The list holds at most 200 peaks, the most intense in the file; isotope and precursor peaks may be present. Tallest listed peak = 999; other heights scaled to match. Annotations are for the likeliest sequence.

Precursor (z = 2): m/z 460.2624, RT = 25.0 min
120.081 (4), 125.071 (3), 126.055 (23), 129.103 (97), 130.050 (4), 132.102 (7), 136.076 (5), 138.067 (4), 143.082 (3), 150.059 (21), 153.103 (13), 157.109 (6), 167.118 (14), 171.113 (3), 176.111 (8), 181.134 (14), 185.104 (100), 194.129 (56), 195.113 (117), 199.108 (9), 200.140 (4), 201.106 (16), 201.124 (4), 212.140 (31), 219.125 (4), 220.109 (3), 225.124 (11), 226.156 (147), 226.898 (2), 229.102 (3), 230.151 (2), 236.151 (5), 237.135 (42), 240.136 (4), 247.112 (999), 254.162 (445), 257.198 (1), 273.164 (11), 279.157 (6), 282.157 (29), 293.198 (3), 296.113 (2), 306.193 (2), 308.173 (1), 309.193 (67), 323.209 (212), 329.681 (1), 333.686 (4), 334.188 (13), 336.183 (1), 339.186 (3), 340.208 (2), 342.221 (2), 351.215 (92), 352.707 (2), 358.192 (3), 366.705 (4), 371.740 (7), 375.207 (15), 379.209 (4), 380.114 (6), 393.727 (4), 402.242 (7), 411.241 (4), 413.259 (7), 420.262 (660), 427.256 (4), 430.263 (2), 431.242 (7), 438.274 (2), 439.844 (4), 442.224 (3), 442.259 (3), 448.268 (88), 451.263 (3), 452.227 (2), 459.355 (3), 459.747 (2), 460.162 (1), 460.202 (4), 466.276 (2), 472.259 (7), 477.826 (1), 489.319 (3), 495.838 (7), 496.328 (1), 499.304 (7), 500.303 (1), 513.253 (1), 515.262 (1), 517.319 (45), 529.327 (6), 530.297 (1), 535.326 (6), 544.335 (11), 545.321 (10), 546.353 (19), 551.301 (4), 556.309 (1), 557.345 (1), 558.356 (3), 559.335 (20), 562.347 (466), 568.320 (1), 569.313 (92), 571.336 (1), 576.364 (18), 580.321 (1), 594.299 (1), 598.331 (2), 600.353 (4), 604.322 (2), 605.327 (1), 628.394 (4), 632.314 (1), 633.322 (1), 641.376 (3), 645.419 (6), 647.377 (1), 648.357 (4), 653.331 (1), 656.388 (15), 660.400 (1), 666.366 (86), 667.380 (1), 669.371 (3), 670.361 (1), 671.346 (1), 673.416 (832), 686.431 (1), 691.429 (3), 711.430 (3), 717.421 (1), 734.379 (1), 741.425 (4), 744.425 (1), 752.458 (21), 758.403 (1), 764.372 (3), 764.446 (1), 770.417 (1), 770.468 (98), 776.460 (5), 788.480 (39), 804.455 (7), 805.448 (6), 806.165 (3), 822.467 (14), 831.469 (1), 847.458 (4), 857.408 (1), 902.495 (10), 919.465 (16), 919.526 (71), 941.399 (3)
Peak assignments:
- 247.112: y2
- 673.416: b6
- 420.262: internal-PPPK
- 254.162: b2
- 323.209: internal-PPK
- 226.156: internal-PK
- 195.113: internal-PP
- 770.468: b7
- 569.313: y5
- 351.215: b3
- 448.268: b4
- 666.366: y6
- 919.526: precursor
- 517.319: internal-PPPKP
- 237.135: b2-NH3
- 150.059: y1
- 752.458: b7-H2O
- 375.207: y3
- 656.388: b6-NH3
- 167.118: internal-PP-CO
- 822.467: y7
- 334.188: b3-NH3
- 273.164: b5++
- 545.321: b5
- 431.242: b4-NH3
- 472.259: y4
- 805.448: y7-NH3
- 645.419: a6
- 236.151: b2-H2O
- 333.686: y6++
- 229.102: y2-H2O
- 451.263: precursor-H2O++
Interpretation: PRPPPKPM (confident)
Modified residues: none | Chemical formula: C42H70N12O9S | Mass error: -0.8 ppm | Share of listed intensity explained: 76% | Bond coverage: 7 of 7

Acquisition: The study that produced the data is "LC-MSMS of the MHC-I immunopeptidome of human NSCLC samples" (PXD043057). Species sampled: Homo sapiens. Protease: none. Measured on orbitrap.